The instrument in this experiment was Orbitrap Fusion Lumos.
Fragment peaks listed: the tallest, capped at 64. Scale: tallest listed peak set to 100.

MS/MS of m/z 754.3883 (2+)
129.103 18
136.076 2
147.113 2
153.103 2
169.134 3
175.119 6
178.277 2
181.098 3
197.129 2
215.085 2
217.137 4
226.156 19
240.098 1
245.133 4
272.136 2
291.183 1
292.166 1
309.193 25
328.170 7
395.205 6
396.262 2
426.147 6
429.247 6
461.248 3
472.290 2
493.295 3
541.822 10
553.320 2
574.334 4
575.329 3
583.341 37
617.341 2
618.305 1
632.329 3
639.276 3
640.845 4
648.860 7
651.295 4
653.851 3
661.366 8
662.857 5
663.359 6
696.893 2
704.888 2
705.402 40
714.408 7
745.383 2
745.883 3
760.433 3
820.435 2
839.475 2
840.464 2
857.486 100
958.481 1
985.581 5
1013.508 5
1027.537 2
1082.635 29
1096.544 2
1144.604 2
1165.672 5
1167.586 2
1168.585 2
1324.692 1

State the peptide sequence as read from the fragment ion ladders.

At charge 2+, a precursor m/z of 754.3883 gives a neutral mass of 1506.762 Da.

Series: y; read from: C-terminus; start: water plus a proton (19.018):
y1 175.119: +156.101 = R
y ion 461.248: +286.129 = a stretch of undetermined residues
y ion 574.334: +113.086 = L/I
y ion 661.366: +87.032 = S
y ion 760.433: +99.067 = V
y ion 857.486: +97.053 = P
y ion 985.581: +128.095 = K
y ion 1082.635: +97.054 = P
From the last y ion up to MH+: 425.13 = a stretch of undetermined residues

The b series is read from the N-terminus and starts from a proton (1.007):
b2 245.133: +244.126 = perhaps F + P, or L/I + M (order unknown)
b3 426.147: +181.014 = T(+79.97)
b5 651.295: +225.148 = perhaps K + P (order unknown)

Sequence with mass gaps: (244.126 Da)T[Phospho]PKPVSL(286.129 Da)R. Read L as L or I.

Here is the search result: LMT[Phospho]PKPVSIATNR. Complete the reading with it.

- LM: calculated 244.125, observed 244.126
- ATN: calculated 286.128, observed 286.129
Peptide mass: 1506.763 Da (calculated).

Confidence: 0.99
Marked peaks:
169.134  int. PV-CO
175.119  y1
197.129  int. PV
217.137  a2
226.156  int. PK
245.133  b2
272.136  y2-NH3
328.170  b3-H3PO4
426.147  b3
429.247  y8++
461.248  y4
493.295  y9++
541.822  y10++
553.320  b5-H3PO4
574.334  y5
575.329  y5 iso1
583.341  y11-H3PO4++
632.329  y11++
648.860  y12-H3PO4++
651.295  b5
661.366  y6
705.402  precursor-H3PO4++
745.383  precursor-H2O++
745.883  precursor-NH3++
760.433  y7
839.475  y8-H2O
840.464  y8-NH3
857.486  y8
985.581  y9
1082.635  y10
1165.672  y11-H3PO4